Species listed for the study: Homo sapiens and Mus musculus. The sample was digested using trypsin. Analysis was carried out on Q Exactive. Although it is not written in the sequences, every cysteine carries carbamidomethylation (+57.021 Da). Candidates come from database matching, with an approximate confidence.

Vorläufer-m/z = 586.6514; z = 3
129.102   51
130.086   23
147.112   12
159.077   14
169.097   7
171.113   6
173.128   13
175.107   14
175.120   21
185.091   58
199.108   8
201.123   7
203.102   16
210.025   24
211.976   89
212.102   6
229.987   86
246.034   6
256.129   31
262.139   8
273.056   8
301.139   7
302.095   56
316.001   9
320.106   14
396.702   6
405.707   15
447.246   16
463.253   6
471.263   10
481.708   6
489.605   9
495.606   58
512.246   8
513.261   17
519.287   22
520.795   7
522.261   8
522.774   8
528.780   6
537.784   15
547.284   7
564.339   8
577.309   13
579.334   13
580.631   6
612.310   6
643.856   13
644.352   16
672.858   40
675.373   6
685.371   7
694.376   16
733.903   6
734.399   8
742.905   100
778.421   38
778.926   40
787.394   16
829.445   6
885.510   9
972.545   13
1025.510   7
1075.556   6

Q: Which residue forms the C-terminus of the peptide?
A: R, arginine.

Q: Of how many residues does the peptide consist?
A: 16 amino acid residues.

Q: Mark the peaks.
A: 175.12 y1, 547.28 y4, 675.37 y5, 885.51 y7, 972.55 y8, 579.33 y10(2+), 643.86 y11(2+), 694.38 y12(2+), 742.91 y13(2+), 495.61 y13(3+), 778.42 y14(2+), 519.29 y14(3+), 203.10 b2, 685.37 y12-H2O(2+), 733.90 y13-H2O(2+), 734.40 y13-NH3(2+), 185.09 b2-H2O, 256.13 b3-H2O, 175.11 a2, 644.35 y11(2+)+i, 778.93 y14(2+)+i

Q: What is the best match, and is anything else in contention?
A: TTAPTEGKSPLKKEDR (high)